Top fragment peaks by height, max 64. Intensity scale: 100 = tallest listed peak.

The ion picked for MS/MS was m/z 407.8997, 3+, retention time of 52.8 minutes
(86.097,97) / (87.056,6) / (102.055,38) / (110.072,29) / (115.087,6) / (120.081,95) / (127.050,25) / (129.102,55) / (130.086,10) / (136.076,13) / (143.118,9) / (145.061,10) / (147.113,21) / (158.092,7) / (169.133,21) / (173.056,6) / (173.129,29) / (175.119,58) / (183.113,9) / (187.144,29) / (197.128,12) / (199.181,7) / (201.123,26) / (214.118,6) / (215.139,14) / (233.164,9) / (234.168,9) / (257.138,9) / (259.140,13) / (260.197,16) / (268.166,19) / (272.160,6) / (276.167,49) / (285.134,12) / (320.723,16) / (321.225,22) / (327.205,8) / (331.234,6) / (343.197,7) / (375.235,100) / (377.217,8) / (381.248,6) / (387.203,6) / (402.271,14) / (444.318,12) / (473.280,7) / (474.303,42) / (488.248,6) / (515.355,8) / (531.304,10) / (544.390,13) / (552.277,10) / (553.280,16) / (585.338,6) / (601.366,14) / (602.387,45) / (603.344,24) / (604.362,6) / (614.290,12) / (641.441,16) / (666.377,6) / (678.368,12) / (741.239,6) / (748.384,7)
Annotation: {"86.097": "imm(L/I)", "102.055": "imm(E)", "120.081": "imm(F)", "158.092": "y1-NH3", "173.129": "VT-CO internal", "175.119": "y1", "183.113": "VT-H2O internal", "187.144": "TL-CO internal", "197.128": "TL-H2O internal", "201.123": "VT internal", "215.139": "TL internal", "259.140": "b2-NH3", "276.167": "b2", "375.235": "y3", "377.217": "b3", "473.280": "b4-NH3", "474.303": "y4", "585.338": "y5-H2O", "603.344": "y5", "748.384": "b6"}
Top hit: FKTLEEVVTR
Estimated confidence: high
Monoisotopic mass: 1220.6765 Da
Precursor error: +0.6 ppm
Protein's organism: Dicentrarchus labrax
Observed mass: 1220.677 Da

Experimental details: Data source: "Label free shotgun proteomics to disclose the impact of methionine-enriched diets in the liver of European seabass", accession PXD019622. The sample was sourced from Dicentrarchus labrax. Sample details: material: liver; time: 85 days of feeding. Digestion: trypsin. Note that the instrument was Q Exactive.